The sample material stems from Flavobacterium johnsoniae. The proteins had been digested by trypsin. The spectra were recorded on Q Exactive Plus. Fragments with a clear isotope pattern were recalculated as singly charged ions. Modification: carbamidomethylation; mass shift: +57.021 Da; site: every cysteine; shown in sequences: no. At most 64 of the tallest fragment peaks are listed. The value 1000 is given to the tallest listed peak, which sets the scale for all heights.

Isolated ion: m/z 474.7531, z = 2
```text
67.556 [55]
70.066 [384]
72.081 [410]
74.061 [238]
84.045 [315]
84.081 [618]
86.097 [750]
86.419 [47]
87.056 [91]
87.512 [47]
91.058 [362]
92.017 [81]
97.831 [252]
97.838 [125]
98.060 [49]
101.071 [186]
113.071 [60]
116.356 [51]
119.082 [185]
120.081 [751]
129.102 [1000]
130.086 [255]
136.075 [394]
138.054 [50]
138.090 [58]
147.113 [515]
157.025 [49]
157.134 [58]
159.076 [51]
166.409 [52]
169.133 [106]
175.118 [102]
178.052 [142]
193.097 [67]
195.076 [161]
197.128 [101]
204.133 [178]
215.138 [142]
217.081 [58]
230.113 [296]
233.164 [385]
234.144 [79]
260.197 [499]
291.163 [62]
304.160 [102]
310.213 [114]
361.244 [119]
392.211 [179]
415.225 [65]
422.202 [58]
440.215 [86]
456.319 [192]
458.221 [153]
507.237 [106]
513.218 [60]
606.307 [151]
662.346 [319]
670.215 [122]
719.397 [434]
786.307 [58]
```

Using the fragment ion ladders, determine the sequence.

The 2+ precursor ion, m/z 474.7531, has neutral mass 947.492 Da.

The y ladder begins at 19.018 (water plus a proton) and is read from the C-terminus:
y1 147.113: +128.095 = K
y2 234.144: +87.031 = S
y3 291.163: +57.019 = G
y4 392.211: +101.048 = T
y5 507.237: +115.026 = D
y6 606.307: +99.070 = V
y7 719.397: +113.090 = L/I
Going from the last y ion to the whole peptide (MH+): 229.10 = possibly Q + T

Reading, N- to C-terminus: (229.10 Da)LVDTGSK (unresolved stretches are given as masses). L is written for L/I.

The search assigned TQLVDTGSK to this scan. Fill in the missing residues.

The gap of 229.10 is TQ, calculated 229.106.
The whole peptide comes to 947.492 Da, against 947.492 measured.

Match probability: 0.99
Marked peaks:
| m/z | ion |
|---|---|
| 147.113 | y1 |
| 234.144 | y2 |
| 291.163 | y3 |
| 392.211 | y4 |
| 507.237 | y5 |
| 606.307 | y6 |
| 719.397 | y7 |
| 230.113 | b2 |
| 129.102 | y1-H2O |
| 130.086 | y1-NH3 |
| 415.225 | y8-H2O++ |
| 74.061 | a1 |
| 72.081 | imm. V |
| 84.045 | imm. Q-NH3 |
| 84.081 | imm. K-NH3 |
| 86.097 | imm. L/I |
| 101.071 | imm. Q |